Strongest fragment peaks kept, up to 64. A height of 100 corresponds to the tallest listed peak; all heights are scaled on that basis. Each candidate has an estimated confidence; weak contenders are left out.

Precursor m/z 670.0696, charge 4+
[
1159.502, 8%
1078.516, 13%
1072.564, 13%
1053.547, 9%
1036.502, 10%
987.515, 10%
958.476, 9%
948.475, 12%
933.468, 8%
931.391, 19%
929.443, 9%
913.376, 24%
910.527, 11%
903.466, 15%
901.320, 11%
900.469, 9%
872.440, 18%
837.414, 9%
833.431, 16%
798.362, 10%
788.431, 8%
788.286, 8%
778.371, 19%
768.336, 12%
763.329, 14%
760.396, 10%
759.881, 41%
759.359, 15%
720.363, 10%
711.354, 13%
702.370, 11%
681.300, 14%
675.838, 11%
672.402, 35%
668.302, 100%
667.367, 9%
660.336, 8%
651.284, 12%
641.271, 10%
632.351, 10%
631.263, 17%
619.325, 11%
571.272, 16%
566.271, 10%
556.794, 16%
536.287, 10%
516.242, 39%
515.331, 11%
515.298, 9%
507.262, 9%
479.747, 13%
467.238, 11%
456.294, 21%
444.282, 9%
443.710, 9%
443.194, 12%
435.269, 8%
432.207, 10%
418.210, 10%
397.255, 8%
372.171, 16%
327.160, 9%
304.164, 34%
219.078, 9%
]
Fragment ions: 304.164 -> y2 +ER, 516.242 -> y4 +PD, 631.263 -> y5 +D, 759.359 -> y6 +K, 872.440 -> y7 +I, 1072.564 -> y9 +SL, 675.838 -> y11^2+ +FM, 711.354 -> y12^2+ +A, 759.881 -> y13^2+ +P, 566.271 -> b5, 681.300 -> b6 +D, 768.336 -> b7 +S, 931.391 -> b8 +Y, 1159.502 -> b10 +LD, 913.376 -> b8-18
Proposed peptide: NSNHLDSYLDPAFMSLIKDPDER (prob. 99%)
Modifications: none
Calculated mass: 2676.2490 Da
Precursor mass error: +0.1 ppm
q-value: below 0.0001
Order not shown by the fragments: N1-L5, L9-D10, F13-M14, S15-L16, P20-D21, E22-R23

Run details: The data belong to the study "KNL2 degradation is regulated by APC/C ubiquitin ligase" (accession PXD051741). Source organism: Arabidopsis thaliana. The sample: extract: IgG bead affinity purification, in-gel tryptic digest. The protein sample was treated with trypsin for digestion. The data come from maXis.